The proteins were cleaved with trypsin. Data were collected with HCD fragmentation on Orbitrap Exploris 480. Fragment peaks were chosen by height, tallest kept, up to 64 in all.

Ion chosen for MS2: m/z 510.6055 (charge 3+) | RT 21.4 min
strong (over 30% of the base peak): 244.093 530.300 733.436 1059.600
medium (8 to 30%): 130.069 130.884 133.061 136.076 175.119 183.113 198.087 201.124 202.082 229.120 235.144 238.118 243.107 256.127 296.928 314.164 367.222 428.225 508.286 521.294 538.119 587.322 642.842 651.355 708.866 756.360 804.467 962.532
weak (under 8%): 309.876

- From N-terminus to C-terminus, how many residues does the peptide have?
  It contains 14 residues.

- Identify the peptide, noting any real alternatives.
  IDQNPGTAPKYGIR - 0.99

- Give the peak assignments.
  136.076 immonium Y, 175.119 y1+, 201.124 a2+, 229.120 b2+, 238.118 PGT-H2O internal, 243.107 QN internal, 244.093 DQ internal, 256.127 PGT internal, 367.222 y6++, 508.286 y4+, 521.294 y10-H2O++, 530.300 y10++, 587.322 y11++, 642.842 y12-NH3++, 651.355 y12++, 708.866 y13++, 733.436 y6+, 804.467 y7+, 962.532 y9+, 1059.600 y10+

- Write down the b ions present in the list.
  b2.